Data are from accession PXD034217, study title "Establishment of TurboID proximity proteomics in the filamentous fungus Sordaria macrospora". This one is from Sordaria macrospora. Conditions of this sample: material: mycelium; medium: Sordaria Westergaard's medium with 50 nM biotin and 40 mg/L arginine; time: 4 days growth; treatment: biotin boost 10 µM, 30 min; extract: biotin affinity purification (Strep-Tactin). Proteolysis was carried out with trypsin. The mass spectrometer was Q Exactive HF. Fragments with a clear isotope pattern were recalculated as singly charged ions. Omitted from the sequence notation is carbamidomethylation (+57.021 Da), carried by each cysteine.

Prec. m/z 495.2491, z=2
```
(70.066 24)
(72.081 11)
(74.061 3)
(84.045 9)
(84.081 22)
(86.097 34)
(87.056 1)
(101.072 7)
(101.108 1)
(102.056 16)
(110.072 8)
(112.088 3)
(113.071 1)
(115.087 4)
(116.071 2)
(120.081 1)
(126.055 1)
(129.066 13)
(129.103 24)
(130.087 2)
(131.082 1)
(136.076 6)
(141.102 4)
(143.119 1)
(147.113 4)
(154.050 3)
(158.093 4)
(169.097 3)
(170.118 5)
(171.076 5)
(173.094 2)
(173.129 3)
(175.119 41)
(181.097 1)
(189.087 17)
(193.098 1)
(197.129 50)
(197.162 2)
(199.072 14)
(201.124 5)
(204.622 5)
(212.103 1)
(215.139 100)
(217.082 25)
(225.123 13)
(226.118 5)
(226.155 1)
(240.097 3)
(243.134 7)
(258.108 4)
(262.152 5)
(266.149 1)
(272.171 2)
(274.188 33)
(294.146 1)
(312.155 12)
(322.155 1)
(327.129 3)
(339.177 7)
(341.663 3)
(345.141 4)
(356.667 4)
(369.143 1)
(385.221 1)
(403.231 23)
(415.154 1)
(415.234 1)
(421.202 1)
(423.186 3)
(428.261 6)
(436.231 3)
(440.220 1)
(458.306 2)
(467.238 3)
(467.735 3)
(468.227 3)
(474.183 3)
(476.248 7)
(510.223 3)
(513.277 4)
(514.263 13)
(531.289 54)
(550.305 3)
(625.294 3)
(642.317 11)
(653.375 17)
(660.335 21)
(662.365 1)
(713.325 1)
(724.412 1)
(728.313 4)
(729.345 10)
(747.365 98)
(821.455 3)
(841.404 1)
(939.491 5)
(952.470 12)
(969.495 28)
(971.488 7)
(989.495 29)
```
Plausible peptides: {"EISEQEVR": 0.99}
Molecular formula: C40H68N12O17
Error: +1.1 ppm
Intensity explained: 63%
Bonds covered: 6 of 7
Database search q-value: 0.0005
Source protein: General stress protein FMN-binding split barrel domain-containing protein (SMACR_00802, A0A8S8ZZU6)
Position in protein: 249-256
Species: Sordaria macrospora
Precursor neutral mass: 988.484 Da
Residues the ladder does not order: E1-I2
Peak annotations:
  175.119 y1
  274.188 y2
  403.231 y3
  531.289 y4
  266.149 y4(2+)
  660.335 y5
  747.365 y6
  243.134 b2
  158.093 y1-NH3
  385.221 y3-H2O
  513.277 y4-H2O
  514.263 y4-NH3
  642.317 y5-H2O
  322.155 y5-NH3(2+)
  225.123 b2-H2O
  312.155 b3-H2O
  102.056 a1
  215.139 a2
  989.495 parent
  173.129 int IS-CO
  189.087 int SE-CO
  199.072 int SE-H2O
  201.124 int IS
  217.082 int SE
  240.097 int EQ-H2O
  258.108 int EQ
  327.129 int SEQ-H2O
  345.141 int SEQ
  474.183 int SEQE
  72.081 imm. V
  84.045 imm. E-H2O
  86.097 imm. L/I
  101.072 imm. Q
  112.088 imm. R-NH3